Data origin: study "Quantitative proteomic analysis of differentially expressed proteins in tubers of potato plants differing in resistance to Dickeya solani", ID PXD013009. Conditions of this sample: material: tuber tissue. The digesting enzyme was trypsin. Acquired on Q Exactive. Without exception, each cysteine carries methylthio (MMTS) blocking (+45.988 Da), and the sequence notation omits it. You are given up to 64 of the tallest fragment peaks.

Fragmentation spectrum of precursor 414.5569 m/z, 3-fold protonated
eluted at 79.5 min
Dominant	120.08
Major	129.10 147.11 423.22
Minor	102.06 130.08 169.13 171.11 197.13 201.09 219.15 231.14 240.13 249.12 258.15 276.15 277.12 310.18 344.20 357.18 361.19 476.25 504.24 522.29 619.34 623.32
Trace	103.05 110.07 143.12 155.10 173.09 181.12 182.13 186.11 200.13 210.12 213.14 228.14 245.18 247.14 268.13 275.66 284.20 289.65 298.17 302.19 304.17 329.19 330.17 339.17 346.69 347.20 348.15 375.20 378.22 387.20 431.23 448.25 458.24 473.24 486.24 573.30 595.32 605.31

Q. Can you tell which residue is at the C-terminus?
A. That is lysine (K).

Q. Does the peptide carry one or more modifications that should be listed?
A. No.

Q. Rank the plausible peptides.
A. FKAEFPVFEK
Certainty: 99%
Alternatives: none in contention

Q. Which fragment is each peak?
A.
- immonium F, 120.08
- y1-H2O, 129.10
- y3, 423.22
- y1, 147.11
- int(PV-CO), 169.13
- y2-H2O, 258.15
- y4, 522.29
- int(PV), 197.13
- y2, 276.15
- y5, 619.34
- int(EF-CO), 249.12
- immonium E, 102.06
- b5, 623.32
- b4, 476.25
- int(AE), 201.09
- int(EF), 277.12
- y5++, 310.18
- int(FPV), 344.20
- int(VF-CO), 219.15
- int(VF), 247.14
- int(EFPV), 473.24
- a4, 448.25
- b5-H2O, 605.31
- b4-H2O, 458.24
- int(AEF), 348.15
- a5, 595.32